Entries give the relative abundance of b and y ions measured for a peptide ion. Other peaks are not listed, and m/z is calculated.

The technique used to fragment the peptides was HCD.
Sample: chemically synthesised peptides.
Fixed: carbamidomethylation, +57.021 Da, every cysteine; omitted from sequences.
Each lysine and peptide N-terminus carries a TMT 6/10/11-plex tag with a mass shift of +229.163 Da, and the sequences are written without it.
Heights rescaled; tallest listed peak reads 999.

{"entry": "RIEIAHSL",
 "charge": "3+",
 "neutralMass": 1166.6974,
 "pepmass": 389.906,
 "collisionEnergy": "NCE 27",
 "msms": [[110.071,919,"imm(H)"],[132.102,280,"y(1)"],[193.639,50,"b(1)++"],[219.134,519,"y(2)"],[314.703,220,"b(3)++"],[356.193,20,"y(3)"],[371.245,150,"b(4)++"],[386.271,20,"b(1)"],[406.763,999,"b(5)++"],[427.230,30,"y(4)"],[475.293,759,"b(6)++"],[518.809,160,"b(7)++"],[628.398,60,"b(3)"],[741.482,50,"b(4)"],[812.519,240,"b(5)"]]}

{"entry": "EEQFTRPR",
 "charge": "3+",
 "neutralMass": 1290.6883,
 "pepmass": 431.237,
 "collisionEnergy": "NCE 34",
 "msms": [[136.589,32,"y(2)++"],[175.119,372,"y(1)"],[214.640,42,"y(3)++"],[265.164,96,"y(4)++"],[272.172,712,"y(2)"],[338.698,74,"y(5)++"],[359.213,414,"b(1)"],[402.727,765,"y(6)++"],[428.273,53,"y(3)"],[467.249,425,"y(7)++"],[488.255,999,"b(2)"],[510.769,223,"b(6)++"],[529.320,85,"y(4)"],[559.296,308,"b(7)++"],[616.314,797,"b(3)"],[676.389,64,"y(5)"],[763.382,117,"b(4)"],[864.430,32,"b(5)"]]}

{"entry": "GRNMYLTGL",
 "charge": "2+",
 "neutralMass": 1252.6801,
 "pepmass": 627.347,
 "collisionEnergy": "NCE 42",
 "msms": [[132.102,654,"y(1)"],[189.123,818,"y(2)"],[287.192,109,"b(1)"],[290.171,236,"y(3)"],[344.692,745,"b(4)++"],[426.223,999,"b(5)++"],[443.293,109,"b(2)"],[482.765,490,"b(6)++"],[533.289,164,"b(7)++"],[557.336,182,"b(3)"],[561.800,182,"b(8)++"],[688.376,454,"b(4)"],[851.440,490,"b(5)"],[967.503,73,"y(8)"]]}

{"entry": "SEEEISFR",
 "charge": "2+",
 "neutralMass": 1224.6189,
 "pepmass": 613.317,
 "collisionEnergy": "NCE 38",
 "msms": [[175.119,659,"y(1)"],[317.202,130,"b(1)"],[322.187,90,"y(2)"],[409.219,90,"y(3)"],[446.245,220,"b(2)"],[522.303,360,"y(4)"],[575.287,320,"b(3)"],[651.346,200,"y(5)"],[704.330,999,"b(4)"],[780.389,180,"y(6)"],[817.414,370,"b(5)"],[904.446,410,"b(6)"],[909.431,110,"y(7)"]]}

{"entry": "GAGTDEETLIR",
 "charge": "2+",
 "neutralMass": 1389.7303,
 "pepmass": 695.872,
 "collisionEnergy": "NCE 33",
 "msms": [[175.119,999,"y(1)"],[287.192,240,"b(1)"],[288.203,90,"y(2)"],[358.229,220,"b(2)"],[401.287,90,"y(3)"],[415.250,80,"b(3)"],[502.335,529,"y(4)"],[516.298,110,"b(4)"],[631.325,989,"b(5)"],[760.420,979,"y(6)"],[875.447,60,"y(7)"],[889.410,460,"b(7)"],[976.495,50,"y(8)"],[990.458,410,"b(8)"],[1033.516,150,"y(9)"],[1103.542,400,"b(9)"],[1104.553,250,"y(10)"],[1216.626,280,"b(10)"]]}

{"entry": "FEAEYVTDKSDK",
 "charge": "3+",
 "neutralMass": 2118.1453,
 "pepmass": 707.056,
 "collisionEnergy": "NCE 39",
 "msms": [[376.276,450,"y(1)"],[377.239,160,"b(1)"],[468.300,470,"y(4)++"],[491.303,50,"y(2)"],[506.281,230,"b(2)"],[525.813,40,"y(5)++"],[576.337,70,"y(6)++"],[577.318,110,"b(3)"],[578.335,130,"y(3)"],[625.871,40,"y(7)++"],[706.361,220,"b(4)"],[707.403,999,"y(8)++"],[771.416,30,"b(9)++"],[771.924,40,"y(9)++"],[807.443,50,"y(10)++"],[869.424,120,"b(5)"],[871.964,40,"y(11)++"],[872.446,120,"b(11)++"],[935.593,30,"y(4)"],[968.493,70,"b(6)"],[1050.620,20,"y(5)"],[1069.540,20,"b(7)"],[1151.667,30,"y(6)"],[1184.567,70,"b(8)"],[1250.736,10,"y(7)"]]}

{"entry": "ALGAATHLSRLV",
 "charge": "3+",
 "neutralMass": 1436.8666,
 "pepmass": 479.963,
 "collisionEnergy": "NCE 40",
 "msms": [[118.086,24,"y(1)"],[231.170,48,"y(2)"],[301.207,241,"b(1)"],[362.727,253,"y(6)++"],[387.271,48,"y(3)"],[414.291,229,"b(2)"],[426.250,72,"b(7)++"],[471.313,602,"b(3)"],[474.303,566,"y(4)"],[482.793,24,"b(8)++"],[542.350,999,"b(4)"],[587.388,855,"y(5)"],[613.387,614,"b(5)"],[714.435,325,"b(6)"],[724.446,325,"y(6)"],[825.494,84,"y(7)"],[896.531,36,"y(8)"],[1024.590,36,"y(10)"]]}

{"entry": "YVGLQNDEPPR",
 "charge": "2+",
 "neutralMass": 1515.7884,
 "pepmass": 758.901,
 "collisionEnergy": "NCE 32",
 "msms": [[175.119,150,"y(1)"],[272.172,30,"y(2)"],[369.224,999,"y(3)"],[393.234,340,"b(1)"],[492.302,240,"b(2)"],[498.267,639,"y(4)"],[549.323,130,"b(3)"],[613.294,30,"y(5)"],[662.407,150,"b(4)"],[790.466,100,"b(5)"],[855.396,50,"y(7)"],[904.509,50,"b(6)"],[968.480,30,"y(8)"],[1019.536,639,"b(7)"],[1025.501,210,"y(9)"],[1124.569,200,"y(10)"],[1148.578,440,"b(8)"]]}

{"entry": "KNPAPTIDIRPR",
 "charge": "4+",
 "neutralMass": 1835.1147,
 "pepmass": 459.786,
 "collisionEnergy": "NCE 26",
 "msms": [[271.182,999,"y(4)++"],[351.239,30,"b(2)++"],[435.284,60,"b(4)++"],[484.288,20,"y(8)++"],[534.334,20,"b(6)++"],[648.390,410,"b(8)++"]]}